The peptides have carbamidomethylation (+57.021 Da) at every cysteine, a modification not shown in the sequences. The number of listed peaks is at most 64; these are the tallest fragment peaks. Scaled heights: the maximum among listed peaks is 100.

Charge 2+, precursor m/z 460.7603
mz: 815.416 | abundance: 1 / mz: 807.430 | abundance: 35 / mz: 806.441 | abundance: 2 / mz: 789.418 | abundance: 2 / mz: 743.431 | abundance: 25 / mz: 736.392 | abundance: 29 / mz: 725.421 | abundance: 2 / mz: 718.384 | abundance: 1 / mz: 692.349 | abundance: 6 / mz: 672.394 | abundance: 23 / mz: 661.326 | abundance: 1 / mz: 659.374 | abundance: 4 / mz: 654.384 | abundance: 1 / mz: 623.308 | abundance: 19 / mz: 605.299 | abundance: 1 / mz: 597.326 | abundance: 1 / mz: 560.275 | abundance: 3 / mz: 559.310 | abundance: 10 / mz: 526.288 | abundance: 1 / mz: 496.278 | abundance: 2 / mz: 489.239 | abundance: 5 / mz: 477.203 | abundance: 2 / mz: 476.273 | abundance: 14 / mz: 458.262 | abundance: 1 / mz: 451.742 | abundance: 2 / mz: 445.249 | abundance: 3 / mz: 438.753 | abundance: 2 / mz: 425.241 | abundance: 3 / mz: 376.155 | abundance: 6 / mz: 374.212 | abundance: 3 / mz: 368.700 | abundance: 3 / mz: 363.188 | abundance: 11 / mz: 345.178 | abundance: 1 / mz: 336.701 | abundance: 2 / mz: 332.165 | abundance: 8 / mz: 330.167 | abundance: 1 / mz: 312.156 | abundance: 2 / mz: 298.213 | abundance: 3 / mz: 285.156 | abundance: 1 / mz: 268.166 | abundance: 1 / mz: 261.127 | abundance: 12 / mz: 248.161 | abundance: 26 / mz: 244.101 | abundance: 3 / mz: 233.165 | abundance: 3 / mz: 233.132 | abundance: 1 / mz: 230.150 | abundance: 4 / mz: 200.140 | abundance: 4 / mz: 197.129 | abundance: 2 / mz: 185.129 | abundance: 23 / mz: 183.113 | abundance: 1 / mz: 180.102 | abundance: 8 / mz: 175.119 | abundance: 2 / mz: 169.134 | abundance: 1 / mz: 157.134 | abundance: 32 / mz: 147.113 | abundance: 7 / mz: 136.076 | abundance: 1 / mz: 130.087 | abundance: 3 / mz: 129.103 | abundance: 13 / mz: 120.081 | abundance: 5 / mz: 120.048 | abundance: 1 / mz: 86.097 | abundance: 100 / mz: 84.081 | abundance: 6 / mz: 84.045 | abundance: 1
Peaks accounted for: {"imm. K-NH3": 84.081, "imm. L/I": 86.097, "y1-H2O": 129.103, "y1-NH3": 130.087, "y1": 147.113, "a2": 157.134, "b2": 185.129, "y2-H2O": 230.150, "int(LM[Oxidation]-CO)": 233.132, "y2": 248.161, "int(LM[Oxidation])": 261.127, "b3": 298.213, "y5++": 312.156, "int(IDT)": 330.167, "int(ALM[Oxidation])": 332.165, "y6-CH4SO++": 336.701, "y3-H2O": 345.178, "y3": 363.188, "y6++": 368.700, "int(LM[Oxidation]I)": 374.212, "int(M[Oxidation]ID)": 376.155, "b4": 445.249, "y4-H2O": 458.262, "y4": 476.273, "int(M[Oxidation]IDT)": 477.203, "int(LM[Oxidation]ID)": 489.239, "y5-CH4SO": 559.310, "y5-H2O": 605.299, "y5": 623.308, "y6-CH4SO": 672.394, "y6-H2O": 718.384, "y6": 736.392, "y7-CH4SO": 743.431, "y7-H2O": 789.418, "y7": 807.430}
Candidate: IALM[Oxidation]IDTK
Certainty: high, 99%
Other candidates: none
Monoisotopic mass: 919.5049 Da
Error: +1.3 ppm
Explained intensity: 87%
Bond coverage: 7 of 7
Observed mass: 919.506 Da
Residues whose order the peaks leave open: none

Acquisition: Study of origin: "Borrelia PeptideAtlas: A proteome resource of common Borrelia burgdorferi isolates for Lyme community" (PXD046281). Sample organism: Borreliella burgdorferi. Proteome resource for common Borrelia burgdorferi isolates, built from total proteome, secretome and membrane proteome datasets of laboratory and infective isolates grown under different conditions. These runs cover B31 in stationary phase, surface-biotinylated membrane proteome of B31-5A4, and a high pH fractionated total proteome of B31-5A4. Sample conditions: run type: fraction series; strain: B31-5A4; extract: total proteome, high pH reversed-phase fractionation; fraction: fraction 3.